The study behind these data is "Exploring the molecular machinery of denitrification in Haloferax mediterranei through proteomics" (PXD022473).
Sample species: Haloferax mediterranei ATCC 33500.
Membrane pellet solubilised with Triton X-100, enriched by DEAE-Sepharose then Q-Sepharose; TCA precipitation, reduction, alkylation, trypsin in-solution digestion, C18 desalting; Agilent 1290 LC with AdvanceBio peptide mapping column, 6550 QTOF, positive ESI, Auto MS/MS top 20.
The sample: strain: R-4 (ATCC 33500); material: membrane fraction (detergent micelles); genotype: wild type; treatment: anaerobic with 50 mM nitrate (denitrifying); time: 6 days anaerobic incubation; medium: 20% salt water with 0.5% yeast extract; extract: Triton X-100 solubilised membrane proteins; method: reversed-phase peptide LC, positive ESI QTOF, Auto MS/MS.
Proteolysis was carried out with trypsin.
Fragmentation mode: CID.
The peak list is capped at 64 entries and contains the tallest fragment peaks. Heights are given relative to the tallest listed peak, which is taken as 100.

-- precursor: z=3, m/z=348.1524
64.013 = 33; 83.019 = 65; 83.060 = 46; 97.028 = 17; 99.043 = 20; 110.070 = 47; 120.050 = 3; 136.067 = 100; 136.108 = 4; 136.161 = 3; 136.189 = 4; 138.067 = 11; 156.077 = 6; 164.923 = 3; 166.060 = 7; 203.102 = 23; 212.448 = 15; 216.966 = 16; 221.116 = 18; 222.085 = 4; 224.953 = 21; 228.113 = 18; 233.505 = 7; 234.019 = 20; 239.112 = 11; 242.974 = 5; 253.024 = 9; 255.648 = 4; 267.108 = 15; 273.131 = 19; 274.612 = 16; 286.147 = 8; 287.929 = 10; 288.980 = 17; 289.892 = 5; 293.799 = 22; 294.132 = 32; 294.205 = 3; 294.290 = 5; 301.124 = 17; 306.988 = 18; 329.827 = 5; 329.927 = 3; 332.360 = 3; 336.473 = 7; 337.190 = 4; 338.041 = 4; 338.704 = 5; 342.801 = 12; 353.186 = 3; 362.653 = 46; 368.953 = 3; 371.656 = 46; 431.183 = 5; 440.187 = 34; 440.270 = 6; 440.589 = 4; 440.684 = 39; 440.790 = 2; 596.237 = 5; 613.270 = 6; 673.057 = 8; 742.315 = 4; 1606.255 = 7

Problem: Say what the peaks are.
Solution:
| m/z | ion |
|---|---|
| 221.116 | y3^2+ |
| 613.270 | y5 |
| 742.315 | y6 |
| 371.656 | y6^2+ |
| 440.187 | y7^2+ |
| 301.124 | b2 |
| 286.147 | y2-18 |
| 596.237 | y5-17 |
| 362.653 | y6-18^2+ |
| 431.183 | y7-18^2+ |
| 273.131 | a2 |
| 110.070 | Imm-H |

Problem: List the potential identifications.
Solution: YHEGDHER - 90%

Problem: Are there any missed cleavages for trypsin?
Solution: Zero missed sites.

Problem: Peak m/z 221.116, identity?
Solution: m/z 221.116 = y3^2+; the last 3 residues (HER), charge 2+.

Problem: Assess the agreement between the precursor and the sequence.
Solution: The computed m/z is 348.1494; the error is therefore +8.6 ppm.

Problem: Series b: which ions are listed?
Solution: b2.